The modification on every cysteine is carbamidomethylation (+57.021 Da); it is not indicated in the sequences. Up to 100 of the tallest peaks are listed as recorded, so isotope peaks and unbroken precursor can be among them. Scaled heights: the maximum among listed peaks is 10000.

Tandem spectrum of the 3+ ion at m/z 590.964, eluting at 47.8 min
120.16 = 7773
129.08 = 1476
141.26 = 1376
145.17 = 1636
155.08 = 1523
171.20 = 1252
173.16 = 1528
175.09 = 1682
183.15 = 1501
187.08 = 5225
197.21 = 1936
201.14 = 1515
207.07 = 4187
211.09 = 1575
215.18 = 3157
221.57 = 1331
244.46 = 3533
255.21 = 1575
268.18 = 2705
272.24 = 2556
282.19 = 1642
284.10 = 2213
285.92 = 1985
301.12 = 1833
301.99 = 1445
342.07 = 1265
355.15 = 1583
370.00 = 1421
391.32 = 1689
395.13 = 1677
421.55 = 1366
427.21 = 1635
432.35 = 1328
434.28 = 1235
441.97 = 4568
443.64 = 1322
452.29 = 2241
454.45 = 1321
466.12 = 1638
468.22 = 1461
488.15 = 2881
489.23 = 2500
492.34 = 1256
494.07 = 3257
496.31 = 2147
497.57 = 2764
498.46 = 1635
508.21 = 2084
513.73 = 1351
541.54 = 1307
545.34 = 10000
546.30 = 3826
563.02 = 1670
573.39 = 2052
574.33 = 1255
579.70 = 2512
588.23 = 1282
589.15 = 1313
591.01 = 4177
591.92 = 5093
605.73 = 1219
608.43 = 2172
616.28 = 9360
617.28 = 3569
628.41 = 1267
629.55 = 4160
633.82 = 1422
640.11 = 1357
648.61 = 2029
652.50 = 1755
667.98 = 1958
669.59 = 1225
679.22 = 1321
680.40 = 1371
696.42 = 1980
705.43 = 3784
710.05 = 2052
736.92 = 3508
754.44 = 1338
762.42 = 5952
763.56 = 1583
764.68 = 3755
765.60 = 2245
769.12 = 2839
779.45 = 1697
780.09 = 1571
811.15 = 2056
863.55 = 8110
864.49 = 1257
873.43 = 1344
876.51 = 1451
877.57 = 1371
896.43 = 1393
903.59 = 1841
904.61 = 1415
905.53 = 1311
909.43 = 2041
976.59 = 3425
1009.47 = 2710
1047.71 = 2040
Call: GGSVVGDHSVIFAGPSER, probability 0.99
Modifications: none | Formula: C76H119N23O26 | Monoisotopic mass: 1769.8697 Da | Matched intensity: 19% | Protein's organism: Methylorubrum extorquens | Precursor neutral mass: 1769.870 Da | Stretches of unproven order: G1-V4, V5-V10, I11-F12, G14-P15, S16-E17
Peak annotations:
  120.16 imm. F
  175.09 y1
  301.12 b4
  391.32 y3
  488.15 y4 or y9(2+)
  545.34 y5
  546.30 y5 isotope
  616.28 y6
  617.28 y6 isotope
  876.51 y8

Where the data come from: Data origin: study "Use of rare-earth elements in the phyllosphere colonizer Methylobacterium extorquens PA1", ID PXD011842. The analysed material came from Methylorubrum extorquens PA1. Experimental condition: strain: PA1; material: bacterial cells; setting: in planta (Arabidopsis thaliana phyllosphere). The digestion used trypsin. Recorded with HCD fragmentation (instrument: Orbitrap Fusion). Fragment tolerance: 0.5 m/z.